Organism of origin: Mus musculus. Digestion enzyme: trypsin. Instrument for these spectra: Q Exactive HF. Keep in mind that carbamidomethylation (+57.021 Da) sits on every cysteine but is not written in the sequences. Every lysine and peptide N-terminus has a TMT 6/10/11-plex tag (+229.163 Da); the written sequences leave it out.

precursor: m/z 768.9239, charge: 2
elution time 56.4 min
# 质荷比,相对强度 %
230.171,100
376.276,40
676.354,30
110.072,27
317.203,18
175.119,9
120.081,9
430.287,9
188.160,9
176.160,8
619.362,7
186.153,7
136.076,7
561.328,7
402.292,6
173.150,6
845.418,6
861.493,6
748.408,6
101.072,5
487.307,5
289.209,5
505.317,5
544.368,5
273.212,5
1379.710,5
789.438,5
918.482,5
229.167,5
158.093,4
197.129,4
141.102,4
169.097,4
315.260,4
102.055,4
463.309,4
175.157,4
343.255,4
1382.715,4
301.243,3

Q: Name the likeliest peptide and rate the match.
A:
1. SIMDIENEK	very high, 99%

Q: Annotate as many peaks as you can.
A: 230.171 (tag ion) | 376.276 (y1) | 676.354 (b4) | 317.203 (b1) | 430.287 (b2) | 619.362 (y3) | 561.328 (b3) | 402.292 (a2) | 861.493 (y5) | 748.408 (y4) | 487.307 (y2-18) | 289.209 (a1) | 505.317 (y2) | 789.438 (b5) | 918.482 (b6) | 102.055 (imm E)